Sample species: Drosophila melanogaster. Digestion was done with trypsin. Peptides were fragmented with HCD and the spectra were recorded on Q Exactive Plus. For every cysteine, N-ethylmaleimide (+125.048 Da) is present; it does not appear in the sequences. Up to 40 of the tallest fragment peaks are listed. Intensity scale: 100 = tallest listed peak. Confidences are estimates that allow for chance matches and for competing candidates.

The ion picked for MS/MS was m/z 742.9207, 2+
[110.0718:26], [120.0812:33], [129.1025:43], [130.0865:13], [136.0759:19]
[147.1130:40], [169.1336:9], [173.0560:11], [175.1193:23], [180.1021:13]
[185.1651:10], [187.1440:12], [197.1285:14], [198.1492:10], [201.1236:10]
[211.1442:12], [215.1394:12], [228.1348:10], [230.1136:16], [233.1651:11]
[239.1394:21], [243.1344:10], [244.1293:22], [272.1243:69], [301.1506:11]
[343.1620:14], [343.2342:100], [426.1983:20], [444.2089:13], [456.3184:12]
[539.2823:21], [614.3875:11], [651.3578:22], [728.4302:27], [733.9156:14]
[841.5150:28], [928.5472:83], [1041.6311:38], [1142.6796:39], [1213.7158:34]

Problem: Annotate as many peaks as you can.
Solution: y1-H2O at 129.1025 | y1-NH3 at 130.0865 | y1 at 147.1130 | int PV-CO at 169.1336 | b2 at 173.0560 | int TL-CO at 187.1440 | int PV at 197.1285 | int LS at 201.1236 | int IP at 211.1442 | int TL at 215.1394 | int LN at 228.1348 | a3 at 244.1293 | b3 at 272.1243 | b4 at 343.1620 | y3 at 343.2342 | b5-H2O at 426.1983 | b5 at 444.2089 | y4 at 456.3184 | b6-H2O at 539.2823 | y6 at 614.3875 | y7 at 728.4302 | p-H2O++ at 733.9156 | y8 at 841.5150 | y9 at 928.5472 | y10 at 1041.6311 | y11 at 1142.6796 | y12 at 1213.7158

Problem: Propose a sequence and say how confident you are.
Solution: DGVATLSLNGTIPVK
Reliability: 99%
Alternatives: none in contention

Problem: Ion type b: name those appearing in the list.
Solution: b2, b3, b4 and b5.

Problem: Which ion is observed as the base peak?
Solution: m/z 343.2342 is due to y3, that is, the last 3 residues (PVK), charge 1+.